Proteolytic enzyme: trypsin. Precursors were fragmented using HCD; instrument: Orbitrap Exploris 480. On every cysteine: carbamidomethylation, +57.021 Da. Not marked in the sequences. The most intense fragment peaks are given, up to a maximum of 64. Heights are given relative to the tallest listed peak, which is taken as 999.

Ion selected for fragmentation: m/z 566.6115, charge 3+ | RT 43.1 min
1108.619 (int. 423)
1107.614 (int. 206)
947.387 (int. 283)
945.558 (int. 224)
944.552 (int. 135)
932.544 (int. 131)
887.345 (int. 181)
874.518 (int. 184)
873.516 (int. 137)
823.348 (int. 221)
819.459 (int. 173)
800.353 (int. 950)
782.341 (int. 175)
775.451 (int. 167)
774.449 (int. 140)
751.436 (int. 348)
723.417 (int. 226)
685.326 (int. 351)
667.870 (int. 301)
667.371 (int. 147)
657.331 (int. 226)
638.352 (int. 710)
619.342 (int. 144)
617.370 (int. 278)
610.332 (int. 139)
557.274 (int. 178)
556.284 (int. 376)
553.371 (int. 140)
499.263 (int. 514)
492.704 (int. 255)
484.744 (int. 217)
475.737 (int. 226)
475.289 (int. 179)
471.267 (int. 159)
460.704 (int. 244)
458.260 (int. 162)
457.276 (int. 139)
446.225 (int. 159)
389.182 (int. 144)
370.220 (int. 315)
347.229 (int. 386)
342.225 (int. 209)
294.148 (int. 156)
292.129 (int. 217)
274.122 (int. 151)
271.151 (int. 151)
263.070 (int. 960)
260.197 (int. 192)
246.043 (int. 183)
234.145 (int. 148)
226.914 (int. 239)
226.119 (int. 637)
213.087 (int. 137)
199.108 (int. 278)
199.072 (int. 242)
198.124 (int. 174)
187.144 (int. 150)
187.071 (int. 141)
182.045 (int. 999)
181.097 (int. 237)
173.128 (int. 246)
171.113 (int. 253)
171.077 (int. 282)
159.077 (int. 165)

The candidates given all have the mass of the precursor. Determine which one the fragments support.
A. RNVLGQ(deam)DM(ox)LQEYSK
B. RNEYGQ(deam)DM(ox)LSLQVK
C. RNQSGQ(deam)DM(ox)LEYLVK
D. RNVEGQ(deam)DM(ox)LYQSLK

D
Matched b and y fragment ions: 4 for A, 1 for B, 1 for C and 12 for D.

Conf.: 0.99
Peak annotations: 800.353 (b7); 638.352 (y5); 499.263 (b4); 347.229 (y3); 556.284 (b5); 685.326 (b6); 751.436 (y6); 370.220 (b3); 947.387 (b8); 657.331 (a6); 342.225 (a3); 260.197 (y2); 475.289 (y4); 782.341 (b7-H2O); 458.260 (y4-NH3); 471.267 (a4); 271.151 (b2); 457.276 (y4-H2O)